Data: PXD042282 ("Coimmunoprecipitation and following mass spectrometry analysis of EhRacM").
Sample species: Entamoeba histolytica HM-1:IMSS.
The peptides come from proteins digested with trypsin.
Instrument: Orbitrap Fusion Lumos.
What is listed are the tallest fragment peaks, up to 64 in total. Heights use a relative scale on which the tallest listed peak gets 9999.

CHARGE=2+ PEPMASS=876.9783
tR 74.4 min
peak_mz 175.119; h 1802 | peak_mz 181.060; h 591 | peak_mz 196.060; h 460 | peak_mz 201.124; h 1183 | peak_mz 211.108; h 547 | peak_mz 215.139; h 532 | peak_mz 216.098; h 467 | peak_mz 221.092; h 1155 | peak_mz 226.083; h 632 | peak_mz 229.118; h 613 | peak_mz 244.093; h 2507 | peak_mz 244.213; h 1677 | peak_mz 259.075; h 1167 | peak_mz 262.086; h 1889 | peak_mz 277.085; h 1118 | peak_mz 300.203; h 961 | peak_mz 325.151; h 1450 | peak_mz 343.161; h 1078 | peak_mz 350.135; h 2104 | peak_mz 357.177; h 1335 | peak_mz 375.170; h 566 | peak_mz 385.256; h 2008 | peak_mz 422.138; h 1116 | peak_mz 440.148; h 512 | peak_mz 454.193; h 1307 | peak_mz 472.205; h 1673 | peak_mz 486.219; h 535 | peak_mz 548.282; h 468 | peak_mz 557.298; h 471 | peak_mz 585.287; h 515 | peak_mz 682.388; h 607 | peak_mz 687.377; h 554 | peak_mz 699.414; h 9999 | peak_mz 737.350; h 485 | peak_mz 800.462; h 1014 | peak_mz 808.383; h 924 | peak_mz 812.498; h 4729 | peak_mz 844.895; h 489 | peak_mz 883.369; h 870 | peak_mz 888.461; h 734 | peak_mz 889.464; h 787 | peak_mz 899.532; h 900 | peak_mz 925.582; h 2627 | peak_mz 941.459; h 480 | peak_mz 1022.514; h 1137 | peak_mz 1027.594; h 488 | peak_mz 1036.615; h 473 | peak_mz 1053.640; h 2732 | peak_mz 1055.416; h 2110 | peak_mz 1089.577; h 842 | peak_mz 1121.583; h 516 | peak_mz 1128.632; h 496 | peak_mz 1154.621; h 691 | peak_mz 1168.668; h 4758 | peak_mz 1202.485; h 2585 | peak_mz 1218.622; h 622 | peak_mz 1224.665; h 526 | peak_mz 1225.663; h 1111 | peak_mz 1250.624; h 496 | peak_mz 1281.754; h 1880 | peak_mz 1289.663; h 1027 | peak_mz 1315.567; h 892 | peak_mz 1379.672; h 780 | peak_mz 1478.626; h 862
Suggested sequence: EVNELDQIIPNTVIR
ID confidence: confident
PTMs: none | Calculated monoisotopic mass: 1751.9418 Da | Intensity explained: 53% | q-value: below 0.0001 | Source protein: Retinoblatoma-binding protein 6, putative (EHI_014000, C4LXP1) | Location: 58-72 | Taxon: Entamoeba histolytica
Fragment ions: 175.119 [y1], 201.124 [a2], 211.108 [b2-H2O], 216.098 [NT internal], 226.083 [NE-H2O internal], 229.118 [b2], 244.093 [NE internal], 325.151 [b3-H2O], 343.161 [b3], 357.177 [NEL internal], 454.193 [b4-H2O], 472.205 [b4], 486.219 [ELDQ internal], 585.287 [b5], 682.388 [y6-NH3], 699.414 [y6], 812.498 [y7], 925.582 [y8], 941.459 [b8], 1036.615 [y9-NH3], 1053.640 [y9], 1168.668 [y10], 1281.754 [y11]